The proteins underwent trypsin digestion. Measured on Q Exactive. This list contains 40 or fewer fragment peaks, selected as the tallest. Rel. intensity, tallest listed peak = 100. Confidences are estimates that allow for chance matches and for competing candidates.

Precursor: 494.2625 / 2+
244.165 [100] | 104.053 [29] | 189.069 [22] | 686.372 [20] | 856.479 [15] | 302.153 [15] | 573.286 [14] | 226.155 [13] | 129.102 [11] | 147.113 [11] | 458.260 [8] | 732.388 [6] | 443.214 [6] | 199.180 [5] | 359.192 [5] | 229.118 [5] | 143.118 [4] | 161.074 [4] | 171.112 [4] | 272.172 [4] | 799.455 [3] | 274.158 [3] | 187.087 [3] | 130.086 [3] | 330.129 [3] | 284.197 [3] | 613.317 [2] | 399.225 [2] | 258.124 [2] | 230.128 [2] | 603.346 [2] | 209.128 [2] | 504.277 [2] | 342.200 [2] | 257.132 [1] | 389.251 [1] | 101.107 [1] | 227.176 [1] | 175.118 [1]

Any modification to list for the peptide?
No, nothing to report.

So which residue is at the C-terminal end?
Lysine, i.e. K.

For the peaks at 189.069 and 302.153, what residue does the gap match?
Observed 113.084, residue mass 113.084, matched to leucine or isoleucine (L/I).

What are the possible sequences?
MGIIDVDPK, almost certain

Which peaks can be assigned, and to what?
Imm-K = 101.11; Imm-M = 104.05; y_1-H2O = 129.10; y_1-NH3 = 130.09; internal-GI-CO = 143.12; y_1 = 147.11; a_2 = 161.07; internal-GI = 171.11; b_2 = 189.07; internal-II-CO = 199.18; y_2-H2O = 226.16; internal-II = 227.18; internal-ID = 229.12; y_2 = 244.17; a_3 = 274.16; internal-GII = 284.20; b_3 = 302.15; internal-DVD = 330.13; internal-IID = 342.20; y_3 = 359.19; internal-GIID = 399.23; internal-IDVD = 443.21; y_4 = 458.26; y_5 = 573.29; y_6 = 686.37; y_7 = 799.46; y_8 = 856.48

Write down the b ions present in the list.
b2 and b3.

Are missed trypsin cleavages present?
The peptide contains none.

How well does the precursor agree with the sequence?
m/z (calc) = 494.2626; error = -0.2 ppm.

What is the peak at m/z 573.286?
The signal at m/z 573.286 corresponds to y_5, namely the last 5 residues (DVDPK), charge 1+.